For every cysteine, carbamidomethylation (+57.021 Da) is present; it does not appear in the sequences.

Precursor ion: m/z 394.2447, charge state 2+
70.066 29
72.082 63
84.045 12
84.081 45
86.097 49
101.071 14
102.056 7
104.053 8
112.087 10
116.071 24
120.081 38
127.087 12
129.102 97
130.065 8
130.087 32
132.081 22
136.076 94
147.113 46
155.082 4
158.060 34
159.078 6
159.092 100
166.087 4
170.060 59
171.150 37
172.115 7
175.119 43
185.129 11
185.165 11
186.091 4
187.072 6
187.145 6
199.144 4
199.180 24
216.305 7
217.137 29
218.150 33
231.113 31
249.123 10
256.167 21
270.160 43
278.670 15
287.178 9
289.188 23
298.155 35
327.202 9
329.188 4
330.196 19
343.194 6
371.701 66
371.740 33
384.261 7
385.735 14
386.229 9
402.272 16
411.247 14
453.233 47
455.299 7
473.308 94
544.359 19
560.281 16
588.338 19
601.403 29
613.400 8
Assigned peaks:
mz,ion
147.113,y1
218.150,y2
289.188,y3
402.272,y4
473.308,y5
601.403,y6
129.102,y1-H2O
130.087,y1-NH3
384.261,y4-H2O
298.155,b2-NH3
385.735,p-NH3 2+
256.167,int ALA
327.202,int ALAA
84.081,imm K-NH3
86.097,imm L/I
159.092,imm W
Best candidate: WKALAAK [confident]
Elemental formula: C38H62N10O8
Calculated monoisotopic mass: 786.4752 Da
Error: -0.5 ppm
Matched intensity: 39%
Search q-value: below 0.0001
Species: Frankia alni
Stretches of unproven order: none

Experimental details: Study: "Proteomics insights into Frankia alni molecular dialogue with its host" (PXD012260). This one is from Frankia alni ACN14a. Sample conditions: strain: ACN14a. Peptides were produced with trypsin as the protease. Instrument = Q Exactive.